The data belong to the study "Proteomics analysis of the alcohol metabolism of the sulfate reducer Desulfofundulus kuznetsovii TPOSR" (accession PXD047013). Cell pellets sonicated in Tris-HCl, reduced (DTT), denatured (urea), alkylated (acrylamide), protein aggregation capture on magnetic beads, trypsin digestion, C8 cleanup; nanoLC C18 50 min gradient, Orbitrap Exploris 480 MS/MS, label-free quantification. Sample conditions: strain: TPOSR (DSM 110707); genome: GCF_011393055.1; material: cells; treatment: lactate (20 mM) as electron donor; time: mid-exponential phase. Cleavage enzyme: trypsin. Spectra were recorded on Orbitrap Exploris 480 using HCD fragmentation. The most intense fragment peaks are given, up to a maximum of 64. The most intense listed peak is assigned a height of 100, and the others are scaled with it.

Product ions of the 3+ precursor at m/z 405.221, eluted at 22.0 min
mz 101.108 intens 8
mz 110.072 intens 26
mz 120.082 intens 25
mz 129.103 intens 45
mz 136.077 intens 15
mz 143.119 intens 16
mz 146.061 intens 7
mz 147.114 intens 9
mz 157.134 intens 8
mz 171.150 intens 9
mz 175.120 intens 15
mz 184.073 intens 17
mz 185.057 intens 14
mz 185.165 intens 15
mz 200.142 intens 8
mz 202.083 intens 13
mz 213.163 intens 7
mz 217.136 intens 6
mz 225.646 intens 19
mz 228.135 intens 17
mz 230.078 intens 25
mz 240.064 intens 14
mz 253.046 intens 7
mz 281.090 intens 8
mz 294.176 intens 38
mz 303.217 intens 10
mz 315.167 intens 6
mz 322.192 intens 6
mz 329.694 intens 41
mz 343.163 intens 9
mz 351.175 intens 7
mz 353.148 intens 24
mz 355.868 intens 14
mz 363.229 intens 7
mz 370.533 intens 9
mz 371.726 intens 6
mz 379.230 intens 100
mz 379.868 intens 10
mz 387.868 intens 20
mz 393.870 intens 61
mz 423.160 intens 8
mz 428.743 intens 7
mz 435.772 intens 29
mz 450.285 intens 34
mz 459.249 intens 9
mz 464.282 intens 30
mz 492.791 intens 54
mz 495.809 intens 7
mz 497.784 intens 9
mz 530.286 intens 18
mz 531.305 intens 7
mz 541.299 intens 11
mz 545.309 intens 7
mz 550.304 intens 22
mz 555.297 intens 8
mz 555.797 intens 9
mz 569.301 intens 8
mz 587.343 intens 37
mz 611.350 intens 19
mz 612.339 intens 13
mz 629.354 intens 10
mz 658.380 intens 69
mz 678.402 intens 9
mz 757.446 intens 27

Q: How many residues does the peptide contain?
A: The peptide has 11 residues.

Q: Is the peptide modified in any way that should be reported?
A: No reportable modification.

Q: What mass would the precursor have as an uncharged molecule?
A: From (m/z − 1.00728) × 3 we get 1212.641 Da.

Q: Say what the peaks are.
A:
| m/z | ion |
|---|---|
| 147.11 | y1 +K |
| 303.22 | y2 +R |
| 450.29 | y3 +F |
| 225.65 | y3++ |
| 587.34 | y4 +H |
| 294.18 | y4++ |
| 658.38 | y5 +A |
| 329.69 | y5++ |
| 757.45 | y6 +V |
| 379.23 | y6++ |
| 435.77 | y7++ +L |
| 464.28 | y8++ +G |
| 492.79 | y9++ +G |
| 550.30 | y10++ +D |
| 230.08 | b2 +ND |
| 129.10 | y1-H2O |
| 217.14 | y3-NH3++ |
| 541.30 | y10-H2O++ |
| 202.08 | a2 |
| 185.17 | LV-CO internal |
| 213.16 | LV internal |
| 228.14 | GGL internal |
| 343.16 | DGGL internal |
| 101.11 | imm. K |
| 110.07 | imm. H |
| 120.08 | imm. F |

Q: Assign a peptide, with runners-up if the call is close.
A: NDGGLVAHFRK
Assignment confidence: near certain

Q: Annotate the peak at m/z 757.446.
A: mz=757.446; ion=y6; description=the last 6 residues (VAHFRK), charge 1+

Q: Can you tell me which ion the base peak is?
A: You are looking at y6++ at m/z 379.230, which corresponds to the last 6 residues (VAHFRK), charge 2+.

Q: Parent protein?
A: 3-isopropylmalate dehydratase small subunit (leuD, A0A1M6IT39, Desulfofundulus thermosubterraneus), residues 149 to 159.